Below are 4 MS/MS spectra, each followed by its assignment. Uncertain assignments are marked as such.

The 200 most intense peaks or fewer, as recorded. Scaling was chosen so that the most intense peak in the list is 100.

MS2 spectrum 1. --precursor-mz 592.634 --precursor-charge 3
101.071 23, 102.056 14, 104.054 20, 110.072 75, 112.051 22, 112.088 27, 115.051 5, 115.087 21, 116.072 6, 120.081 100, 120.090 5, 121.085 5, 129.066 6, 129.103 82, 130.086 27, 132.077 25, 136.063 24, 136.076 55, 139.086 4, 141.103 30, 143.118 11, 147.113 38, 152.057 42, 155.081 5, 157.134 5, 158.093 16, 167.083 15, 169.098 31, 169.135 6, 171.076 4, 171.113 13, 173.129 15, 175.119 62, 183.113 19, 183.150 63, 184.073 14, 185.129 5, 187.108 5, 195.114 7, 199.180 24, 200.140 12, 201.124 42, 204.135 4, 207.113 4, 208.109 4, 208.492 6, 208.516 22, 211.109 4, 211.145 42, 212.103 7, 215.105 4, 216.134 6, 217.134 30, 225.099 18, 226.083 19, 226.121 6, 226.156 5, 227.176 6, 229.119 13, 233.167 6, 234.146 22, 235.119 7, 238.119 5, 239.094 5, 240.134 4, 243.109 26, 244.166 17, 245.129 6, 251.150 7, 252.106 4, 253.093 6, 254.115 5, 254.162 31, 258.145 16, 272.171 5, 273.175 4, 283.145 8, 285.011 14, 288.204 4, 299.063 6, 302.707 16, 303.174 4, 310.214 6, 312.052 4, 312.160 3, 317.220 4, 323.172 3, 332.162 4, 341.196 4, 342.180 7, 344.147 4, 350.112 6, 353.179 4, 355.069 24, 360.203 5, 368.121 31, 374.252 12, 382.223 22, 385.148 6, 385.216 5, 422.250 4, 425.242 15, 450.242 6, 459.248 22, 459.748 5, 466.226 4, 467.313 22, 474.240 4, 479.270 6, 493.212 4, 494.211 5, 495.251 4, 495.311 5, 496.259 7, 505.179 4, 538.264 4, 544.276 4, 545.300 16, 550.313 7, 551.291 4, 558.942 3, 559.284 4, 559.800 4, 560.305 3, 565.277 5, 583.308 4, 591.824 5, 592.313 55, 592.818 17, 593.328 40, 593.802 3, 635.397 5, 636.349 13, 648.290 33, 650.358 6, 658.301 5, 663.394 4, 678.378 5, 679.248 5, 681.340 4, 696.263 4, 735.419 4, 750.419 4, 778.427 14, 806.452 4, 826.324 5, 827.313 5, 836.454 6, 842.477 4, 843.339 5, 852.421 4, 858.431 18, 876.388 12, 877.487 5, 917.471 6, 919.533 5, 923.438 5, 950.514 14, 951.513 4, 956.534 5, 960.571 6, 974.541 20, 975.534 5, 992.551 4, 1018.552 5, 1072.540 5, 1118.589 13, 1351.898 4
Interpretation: NQVAMNPANTVFDAKR (99%)
PTMs: none; Protein match: Heat shock 70 kDa protein (hsps-1, Q01233); Position in protein: 55-70; Species: Neurospora crassa; Precursor neutral mass: 1774.880 Da; Residues the ladder does not order: N1-Q2, A4-N6, P7-A8, F12-D13, A14-K15
Marked peaks: 175.119 = y1 | 374.252 = y3 | 636.349 = y5 | 735.419 = y6 | 836.454 = y7 | 950.514 = y8 | 1118.589 = y10 | 559.800 = y10^2+ | 243.109 = b2 | 342.180 = b3 | 658.301 = b6 | 158.093 = y1-NH3 | 551.291 = y10-NH3^2+ | 225.099 = b2-H2O | 226.083 = b2-NH3 | 101.071 = immonium Q | 104.054 = immonium M | 112.088 = immonium R-NH3 | 120.081 = immonium F | 121.085 = immonium F M+1 | 560.305 = y10^2+ M+1 | 951.513 = y8 M+1

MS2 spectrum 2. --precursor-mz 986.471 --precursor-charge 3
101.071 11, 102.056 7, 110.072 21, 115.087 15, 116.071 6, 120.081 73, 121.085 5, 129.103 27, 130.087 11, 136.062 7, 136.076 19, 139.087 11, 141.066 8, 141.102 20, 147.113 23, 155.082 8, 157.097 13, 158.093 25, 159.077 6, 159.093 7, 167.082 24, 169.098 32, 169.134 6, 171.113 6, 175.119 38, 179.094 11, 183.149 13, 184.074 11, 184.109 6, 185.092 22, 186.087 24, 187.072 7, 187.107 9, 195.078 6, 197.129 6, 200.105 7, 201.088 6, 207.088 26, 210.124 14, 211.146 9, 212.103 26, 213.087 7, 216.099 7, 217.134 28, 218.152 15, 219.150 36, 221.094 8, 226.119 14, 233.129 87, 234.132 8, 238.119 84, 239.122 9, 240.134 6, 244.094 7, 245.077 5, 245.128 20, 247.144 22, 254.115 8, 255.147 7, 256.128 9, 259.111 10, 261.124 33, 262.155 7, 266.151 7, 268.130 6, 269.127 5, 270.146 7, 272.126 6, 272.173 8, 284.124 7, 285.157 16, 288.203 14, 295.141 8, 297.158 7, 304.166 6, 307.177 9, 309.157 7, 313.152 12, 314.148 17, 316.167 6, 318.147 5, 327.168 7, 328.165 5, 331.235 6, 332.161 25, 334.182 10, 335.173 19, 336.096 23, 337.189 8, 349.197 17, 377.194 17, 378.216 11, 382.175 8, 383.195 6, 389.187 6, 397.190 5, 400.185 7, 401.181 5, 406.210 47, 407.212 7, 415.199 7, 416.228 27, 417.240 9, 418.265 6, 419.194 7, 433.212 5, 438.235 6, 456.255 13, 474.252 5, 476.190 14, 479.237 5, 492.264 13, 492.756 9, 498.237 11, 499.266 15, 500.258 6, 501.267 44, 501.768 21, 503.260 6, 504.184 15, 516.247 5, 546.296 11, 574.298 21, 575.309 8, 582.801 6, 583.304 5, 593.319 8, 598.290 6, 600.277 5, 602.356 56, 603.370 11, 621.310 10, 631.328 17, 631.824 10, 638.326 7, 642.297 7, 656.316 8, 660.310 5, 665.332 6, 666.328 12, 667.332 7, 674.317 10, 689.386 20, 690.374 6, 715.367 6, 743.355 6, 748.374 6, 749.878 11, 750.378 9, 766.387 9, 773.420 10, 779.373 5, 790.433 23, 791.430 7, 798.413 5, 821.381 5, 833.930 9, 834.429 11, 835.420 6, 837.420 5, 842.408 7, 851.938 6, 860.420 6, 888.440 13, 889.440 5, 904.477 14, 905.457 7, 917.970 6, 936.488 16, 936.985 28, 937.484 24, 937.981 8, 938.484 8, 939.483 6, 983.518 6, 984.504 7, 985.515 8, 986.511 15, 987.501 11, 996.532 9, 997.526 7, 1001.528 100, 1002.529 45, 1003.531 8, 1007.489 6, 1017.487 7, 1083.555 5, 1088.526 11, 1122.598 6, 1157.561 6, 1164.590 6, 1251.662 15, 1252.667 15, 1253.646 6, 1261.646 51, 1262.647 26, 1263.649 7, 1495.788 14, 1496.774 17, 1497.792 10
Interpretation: FVSPFSTTGTPAPAS[Phospho]PAPYPNTSPSSLAK (85%)
PTMs: phosphorylation on S15; Protein match: histidine kinase (NCU01823, Q7RWB9); Position in protein: 54-82; Species: Neurospora crassa; Precursor neutral mass: 2956.391 Da; Residues the ladder does not order: F1-V2, P4-S6, T8-G9, T10-S15, P16-A17, P24-S25
Marked peaks: 147.113 = y1 | 218.152 = y2 | 331.235 = y3 | 418.265 = y4 | 602.356 = y6 | 689.386 = y7 | 790.433 = y8 | 904.477 = y9 | 1001.528 = y10 | 501.267 = y10^2+ | 1164.590 = y11 | 582.801 = y11^2+ | 1261.646 = y12 | 631.328 = y12^2+ | 715.367 = y14^2+ | 1017.487 = y20^2+ | 247.144 = b2 | 334.182 = b3 | 665.332 = b6 | 766.387 = b7 | 129.103 = y1-H2O | 130.087 = y1-NH3 | 773.420 = y8-NH3 | 983.518 = y10-H2O | 984.504 = y10-NH3 | 492.264 = y10-H2O^2+ | 492.756 = y10-NH3^2+ | 749.878 = y15-H3PO4^2+ | 833.930 = y17-H3PO4^2+ | 917.970 = y19-H3PO4^2+ | 316.167 = b3-H2O | 748.374 = b7-H2O | 1007.489 = b10-H2O | 219.150 = a2 | 238.119 = internal GTP-H2O | 240.134 = internal APA | 254.115 = internal SPS-H2O | 256.128 = internal GTP | 266.151 = internal PAP | 270.146 = internal TPA | 272.126 = internal SPS | 295.141 = internal PNT-H2O | 313.152 = internal PNT | 327.168 = internal GTPA | 332.161 = internal SPF | 336.096 = internal PAS[Phospho] | 337.189 = internal PAPA | 400.185 = internal PNTS | 419.194 = internal SPFS | 433.212 = internal PFST | 504.184 = internal PAPAS[Phospho] | 120.081 = immonium F | 136.076 = immonium Y | 121.085 = immonium F M+1 | 239.122 = internal GTP-H2O M+1 | 501.768 = y10^2+ M+1 | 583.304 = y11^2+ M+1 | 631.824 = y12^2+ M+1 | 750.378 = y15-H3PO4^2+ M+1 | 791.430 = y8 M+1 | 834.429 = y17-H3PO4^2+ M+1 | 1002.529 = y10 M+1 | 1003.531 = y10 M+2 | 1262.647 = y12 M+1 | 1263.649 = y12 M+2

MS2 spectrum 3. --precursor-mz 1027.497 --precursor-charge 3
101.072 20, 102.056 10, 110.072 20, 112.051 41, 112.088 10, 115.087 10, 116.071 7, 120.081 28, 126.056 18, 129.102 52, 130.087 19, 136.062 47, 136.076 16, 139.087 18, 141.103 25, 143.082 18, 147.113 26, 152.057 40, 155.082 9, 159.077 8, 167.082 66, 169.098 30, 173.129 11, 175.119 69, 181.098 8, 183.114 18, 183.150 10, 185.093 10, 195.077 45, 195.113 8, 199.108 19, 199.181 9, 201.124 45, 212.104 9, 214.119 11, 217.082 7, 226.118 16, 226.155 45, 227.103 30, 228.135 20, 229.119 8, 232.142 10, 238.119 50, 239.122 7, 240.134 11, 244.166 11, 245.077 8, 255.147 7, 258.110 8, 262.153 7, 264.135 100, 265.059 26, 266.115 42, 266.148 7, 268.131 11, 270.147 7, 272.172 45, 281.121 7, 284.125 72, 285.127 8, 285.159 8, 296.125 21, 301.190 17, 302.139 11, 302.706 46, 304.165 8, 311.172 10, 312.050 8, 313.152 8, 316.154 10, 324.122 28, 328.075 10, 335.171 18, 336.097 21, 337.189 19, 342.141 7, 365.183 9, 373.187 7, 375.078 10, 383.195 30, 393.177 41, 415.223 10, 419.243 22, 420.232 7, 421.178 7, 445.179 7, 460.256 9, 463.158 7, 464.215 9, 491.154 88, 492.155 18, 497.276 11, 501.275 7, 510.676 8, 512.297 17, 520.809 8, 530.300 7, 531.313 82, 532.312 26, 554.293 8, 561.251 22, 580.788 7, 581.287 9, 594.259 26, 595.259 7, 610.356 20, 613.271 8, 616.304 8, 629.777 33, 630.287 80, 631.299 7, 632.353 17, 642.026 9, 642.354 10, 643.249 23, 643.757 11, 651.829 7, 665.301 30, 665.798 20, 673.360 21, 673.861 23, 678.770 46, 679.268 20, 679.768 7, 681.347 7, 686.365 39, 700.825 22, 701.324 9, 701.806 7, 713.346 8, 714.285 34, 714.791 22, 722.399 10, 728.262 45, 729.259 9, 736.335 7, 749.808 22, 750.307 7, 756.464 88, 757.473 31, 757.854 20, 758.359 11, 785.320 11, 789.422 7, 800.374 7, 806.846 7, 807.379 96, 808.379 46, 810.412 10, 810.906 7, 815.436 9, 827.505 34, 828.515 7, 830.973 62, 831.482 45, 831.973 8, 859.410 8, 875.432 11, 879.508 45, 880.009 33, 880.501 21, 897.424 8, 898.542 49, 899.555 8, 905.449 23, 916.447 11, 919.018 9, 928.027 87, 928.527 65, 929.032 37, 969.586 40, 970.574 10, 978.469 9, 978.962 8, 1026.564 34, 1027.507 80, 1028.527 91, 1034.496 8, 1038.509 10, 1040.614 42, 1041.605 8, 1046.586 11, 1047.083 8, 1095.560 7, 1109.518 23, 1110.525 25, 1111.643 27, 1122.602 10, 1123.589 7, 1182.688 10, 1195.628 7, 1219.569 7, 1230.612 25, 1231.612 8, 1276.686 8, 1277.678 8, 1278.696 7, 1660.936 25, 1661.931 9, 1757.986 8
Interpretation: [Acetyl]-ASTVPS[Phospho]PEPAS[Phospho]PPPPAAAAAAAAAAPKPSSLK (70%); or [Acetyl]-AST[Phospho]VPSPEPAS[Phospho]PPPPAAAAAAAAAAPKPSSLK (5%)
Precursor neutral mass: 3079.469 Da
Marked peaks (best match): 147.113 = y1 | 531.313 = y5 | 756.464 = y7 | 827.505 = y8 | 898.542 = y9 | 969.586 = y10 | 1040.614 = y11 | 520.809 = y11^2+ | 1111.643 = y12 | 1182.688 = y13 | 1660.936 = y19 | 830.973 = y19^2+ | 1757.986 = y20 | 879.508 = y20^2+ | 928.027 = y21^2+ | 1095.560 = y24^2+ | 302.139 = b3 | 129.102 = y1-H2O | 130.087 = y1-NH3 | 512.297 = y11-NH3^2+ | 919.018 = y21-H2O^2+ | 1046.586 = y24-H3PO4^2+ | 284.125 = b3-H2O | 383.195 = b4-H2O | 214.119 = internal AAA | 240.134 = internal PAA | 285.159 = internal AAAA | 311.172 = internal PAAA | 336.097 = internal PAS[Phospho] | 337.189 = internal PPAA | 460.256 = internal PPPPA | 491.154 = internal PS[Phospho]PE | 497.276 = internal PKPSS | 610.356 = internal PKPSSL | 102.056 = immonium E | 285.127 = b3-H2O M+1 | 492.155 = internal PS[Phospho]PE M+1 | 532.312 = y5 M+1 | 757.473 = y7 M+1 | 828.515 = y8 M+1 | 831.482 = y19^2+ M+1 | 880.009 = y20^2+ M+1 | 928.527 = y21^2+ M+1 | 929.032 = y21^2+ M+2 | 1047.083 = y24-H3PO4^2+ M+1 | 1661.931 = y19 M+1

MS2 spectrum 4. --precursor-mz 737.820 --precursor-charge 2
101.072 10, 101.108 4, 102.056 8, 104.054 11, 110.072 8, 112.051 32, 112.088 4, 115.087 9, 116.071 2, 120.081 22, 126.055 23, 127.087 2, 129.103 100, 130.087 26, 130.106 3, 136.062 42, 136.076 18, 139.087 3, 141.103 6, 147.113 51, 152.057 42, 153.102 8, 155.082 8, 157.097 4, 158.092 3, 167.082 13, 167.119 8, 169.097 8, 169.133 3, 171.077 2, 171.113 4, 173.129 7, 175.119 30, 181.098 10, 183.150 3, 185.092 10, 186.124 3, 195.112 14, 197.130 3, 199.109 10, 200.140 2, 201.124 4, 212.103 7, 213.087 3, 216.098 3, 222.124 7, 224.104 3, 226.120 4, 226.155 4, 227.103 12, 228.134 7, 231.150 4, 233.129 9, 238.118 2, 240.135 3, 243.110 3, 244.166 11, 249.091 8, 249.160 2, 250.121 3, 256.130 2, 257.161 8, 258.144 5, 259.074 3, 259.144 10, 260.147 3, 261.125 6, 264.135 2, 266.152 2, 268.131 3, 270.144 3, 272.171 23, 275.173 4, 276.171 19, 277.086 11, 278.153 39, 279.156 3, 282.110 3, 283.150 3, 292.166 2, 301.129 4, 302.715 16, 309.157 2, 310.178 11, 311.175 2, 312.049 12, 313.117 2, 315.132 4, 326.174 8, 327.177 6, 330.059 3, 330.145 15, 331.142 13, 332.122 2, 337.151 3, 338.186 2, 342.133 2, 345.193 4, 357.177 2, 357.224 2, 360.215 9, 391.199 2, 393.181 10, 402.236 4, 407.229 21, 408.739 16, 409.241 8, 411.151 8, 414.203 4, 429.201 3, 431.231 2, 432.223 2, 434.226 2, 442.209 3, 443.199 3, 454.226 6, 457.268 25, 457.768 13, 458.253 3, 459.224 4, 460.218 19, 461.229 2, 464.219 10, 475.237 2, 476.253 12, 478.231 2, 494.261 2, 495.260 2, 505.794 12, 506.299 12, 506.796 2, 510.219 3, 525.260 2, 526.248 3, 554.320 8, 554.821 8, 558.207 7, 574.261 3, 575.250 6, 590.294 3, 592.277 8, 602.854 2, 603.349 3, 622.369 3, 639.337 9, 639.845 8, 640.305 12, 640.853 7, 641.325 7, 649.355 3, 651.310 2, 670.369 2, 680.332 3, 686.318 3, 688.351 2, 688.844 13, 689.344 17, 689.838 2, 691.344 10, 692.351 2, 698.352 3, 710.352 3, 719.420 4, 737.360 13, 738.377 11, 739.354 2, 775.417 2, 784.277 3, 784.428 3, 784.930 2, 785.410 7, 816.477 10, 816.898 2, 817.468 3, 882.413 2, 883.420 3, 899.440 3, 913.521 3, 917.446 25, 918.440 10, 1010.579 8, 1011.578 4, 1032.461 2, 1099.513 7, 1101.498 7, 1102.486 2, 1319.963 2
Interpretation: KFS[Phospho]DPEVQADMK (99%)
PTMs: phosphorylation on S3; Protein match: Heat shock 70 kDa protein (hsps-1, Q01233); Position in protein: 75-86; Species: Neurospora crassa; Precursor neutral mass: 1473.625 Da; Residues the ladder does not order: K1-F2, P5-E6
Marked peaks: 147.113 = y1 | 278.153 = y2 | 393.181 = y3 | 464.219 = y4 | 592.277 = y5 | 691.344 = y6 | 917.446 = y8 | 459.224 = y8^2+ | 1032.461 = y9 | 276.171 = b2 | 129.103 = y1-H2O | 130.087 = y1-NH3 | 261.125 = y2-NH3 | 574.261 = y5-H2O | 575.250 = y5-NH3 | 1101.498 = y10-H3PO4 | 259.144 = b2-NH3 | 345.193 = b3-H3PO4 | 460.218 = b4-H3PO4 | 686.318 = b6-H3PO4 | 1099.513 = b10-H3PO4 | 101.108 = a1 | 315.132 = internal QAD | 326.174 = internal PEV | 342.133 = internal DPE | 357.177 = internal EVQ | 101.072 = immonium Q | 102.056 = immonium E | 104.054 = immonium M | 120.081 = immonium F | 130.106 = y1-H2O M+1 | 260.147 = b2-NH3 M+1 | 279.156 = y2 M+1 | 692.351 = y6 M+1

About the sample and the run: The specimen is from Neurospora crassa. For digestion, trypsin was used. Instrument for these spectra: Q Exactive.